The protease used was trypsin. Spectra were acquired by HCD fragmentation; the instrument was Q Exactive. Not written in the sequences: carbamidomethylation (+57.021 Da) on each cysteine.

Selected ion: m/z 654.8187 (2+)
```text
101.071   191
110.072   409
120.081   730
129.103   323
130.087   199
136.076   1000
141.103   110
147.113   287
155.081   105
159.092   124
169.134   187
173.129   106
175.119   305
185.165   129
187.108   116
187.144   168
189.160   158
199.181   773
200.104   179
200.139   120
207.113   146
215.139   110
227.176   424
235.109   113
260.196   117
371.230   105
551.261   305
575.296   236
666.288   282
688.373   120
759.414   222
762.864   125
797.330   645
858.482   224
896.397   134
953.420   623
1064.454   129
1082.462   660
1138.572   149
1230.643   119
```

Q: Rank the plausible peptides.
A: LLEGVMDSMTGR
Probability correct: 99%

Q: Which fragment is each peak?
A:
175.12  y1
199.18  a2
227.18  b2
551.26  y5
666.29  y6
797.33  y7
896.40  y8
953.42  y9
1064.45  y10-H2O
1082.46  y10